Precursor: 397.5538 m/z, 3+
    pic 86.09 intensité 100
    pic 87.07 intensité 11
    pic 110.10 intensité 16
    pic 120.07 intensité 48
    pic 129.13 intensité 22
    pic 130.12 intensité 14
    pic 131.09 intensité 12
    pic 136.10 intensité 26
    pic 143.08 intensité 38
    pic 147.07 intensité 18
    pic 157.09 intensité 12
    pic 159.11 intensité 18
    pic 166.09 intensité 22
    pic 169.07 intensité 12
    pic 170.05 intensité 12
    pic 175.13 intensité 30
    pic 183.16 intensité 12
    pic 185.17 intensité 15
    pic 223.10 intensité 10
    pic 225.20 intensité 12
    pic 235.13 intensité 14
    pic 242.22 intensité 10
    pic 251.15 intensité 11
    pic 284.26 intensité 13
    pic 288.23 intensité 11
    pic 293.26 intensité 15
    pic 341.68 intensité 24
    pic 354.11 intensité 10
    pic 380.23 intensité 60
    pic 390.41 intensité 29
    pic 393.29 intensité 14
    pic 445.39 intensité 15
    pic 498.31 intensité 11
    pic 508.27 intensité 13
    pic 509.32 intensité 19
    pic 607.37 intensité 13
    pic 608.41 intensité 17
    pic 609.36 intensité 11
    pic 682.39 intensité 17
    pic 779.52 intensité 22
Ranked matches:
  GLLQPPHLC(cam)R (very high)
PTMs: carbamidomethylation on C9
Chemical formula: C52H87N17O13S
Monoisotopic mass: 1189.6390 Da
Mass error: +0.5 ppm
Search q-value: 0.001
Protein: Uncharacterized protein (TGME49_245432, S8G946)
Location: 223-232
Species: Toxoplasma gondii
Observed mass: 1189.640 Da
Order not fixed by the main ion series: G1-L3, H7-C9
Fragment ions: y1 (175.13); y4++ (293.26); y5 (682.39); y5++ (341.68); y6 (779.52); y6++ (390.41); b3 (284.26); b5 (509.32); a2 (143.08); imm. L/I (86.09); imm. H (110.10)

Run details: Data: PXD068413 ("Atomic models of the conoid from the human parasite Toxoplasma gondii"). Species sampled: Toxoplasma gondii. Protein cleavage by trypsin. What were the spectra measured on? Orbitrap Eclipse. Low-resolution MS/MS; allow 0.5 m/z on fragment masses.